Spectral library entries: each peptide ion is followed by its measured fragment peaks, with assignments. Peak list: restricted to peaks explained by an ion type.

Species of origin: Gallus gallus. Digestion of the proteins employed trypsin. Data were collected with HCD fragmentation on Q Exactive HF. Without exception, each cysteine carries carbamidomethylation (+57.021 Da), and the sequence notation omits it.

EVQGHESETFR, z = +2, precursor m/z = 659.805
{120.081, 12} immonium F,
{158.093, 10} y(1)-NH3,
{167.093, 10} internal GH-CO,
{175.119, 39} y(1),
{186.088, 7} internal QG,
{195.088, 14} internal GH,
{201.123, 100} a(2),
{211.108, 21} b(2)-H2O,
{228.134, 11} internal VQ,
{229.118, 13} b(2),
{267.109, 6} internal HE,
{305.165, 5} y(2)-NH3,
{306.119, 11} internal GHE-H2O,
{322.188, 8} y(2),
{323.147, 4} internal QGH,
{324.129, 8} internal GHE,
{339.166, 12} b(3)-H2O,
{357.177, 4} b(3),
{396.188, 3} b(4)-H2O,
{406.209, 3} y(3)-NH3,
{423.235, 21} y(3),
{453.207, 3} y(7)²⁺,
{523.262, 9} a(5),
{533.245, 8} b(5)-H2O,
{537.239, 3} y(9)-NH3²⁺,
{551.258, 5} b(5),
{552.275, 11} y(4),
{621.302, 3} y(5)-H2O,
{639.309, 55} y(5),
{662.290, 6} b(6)-H2O,
{680.302, 5} b(6),
{749.323, 3} b(7)-H2O,
{750.342, 9} y(6)-H2O,
{751.328, 4} y(6)-NH3,
{768.352, 77} y(6),
{905.408, 31} y(7),
{944.413, 3} y(8)-H2O,
{945.411, 4} y(8)-NH3,
{962.431, 84} y(8),
{979.422, 3} b(9)-H2O,
{1072.486, 6} y(9)-H2O,
{1073.467, 14} y(9)-NH3,
{1090.491, 29} y(9)
Conf.: confident

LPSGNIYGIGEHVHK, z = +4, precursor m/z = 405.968
{129.102, 8} y(1)-H2O,
{130.086, 7} y(1)-NH3,
{136.076, 100} immonium Y,
{143.118, 28} internal GI-CO,
{147.113, 7} y(1),
{157.097, 2} internal PS-CO,
{171.113, 3} internal GI,
{183.150, 2} a(2),
{185.092, 1} internal PS,
{187.072, 1} internal GE,
{211.144, 2} b(2),
{237.136, 2} internal HV,
{266.160, 4} y(2)-H2O,
{284.172, 4} y(2),
{324.130, 3} internal GEH,
{355.198, 1} b(4),
{356.155, 5} internal PSGN,
{383.242, 2} y(3),
{423.199, 2} internal GEHV,
{441.246, 3} a(5),
{452.211, 1} b(5)-NH3,
{469.241, 8} b(5),
{520.300, 2} y(4),
{554.331, 3} a(6),
{565.304, 2} b(6)-NH3,
{582.326, 2} b(6),
{688.354, 2} y(6)-H2O,
{706.363, 6} y(6),
{876.470, 2} y(8)
Conf.: confident

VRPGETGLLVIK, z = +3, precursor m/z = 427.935
{120.081, 100} b(2)-NH3²⁺,
{129.102, 87} y(1)-H2O,
{130.086, 57} y(1)-NH3,
{143.118, 22} internal GL-CO,
{147.113, 98} y(1),
{155.081, 12} internal PG,
{159.076, 7} internal TG,
{171.113, 10} internal GL,
{185.165, 34} internal LV-CO,
{199.180, 11} internal LL-CO,
{213.160, 26} internal LV,
{227.175, 11} internal LL,
{239.150, 57} b(2)-NH3,
{242.187, 7} y(2)-H2O,
{256.178, 25} b(2),
{260.197, 51} y(2),
{284.124, 10} internal PGE,
{284.198, 17} internal GLL,
{359.265, 25} y(3),
{383.269, 9} internal GLLV,
{472.349, 30} y(4),
{511.299, 17} a(5),
{539.294, 39} b(5),
{585.438, 8} y(5),
{642.456, 20} y(6),
{669.365, 7} a(7),
{679.350, 10} b(7)-H2O,
{697.363, 30} b(7),
{810.452, 7} b(8)
Conf.: confident

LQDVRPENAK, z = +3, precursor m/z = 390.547
{129.102, 100} y(1)-H2O,
{130.086, 49} y(1)-NH3,
{147.113, 62} y(1),
{200.140, 6} y(2)-H2O,
{201.123, 3} y(2)-NH3,
{218.150, 17} y(2),
{225.123, 9} b(2)-NH3,
{242.150, 10} b(2),
{332.192, 7} y(3),
{341.146, 6} internal PEN,
{371.203, 5} internal DVR,
{558.287, 14} y(5),
{697.362, 6} y(6)-NH3,
{813.450, 5} y(7)
Conf.: confident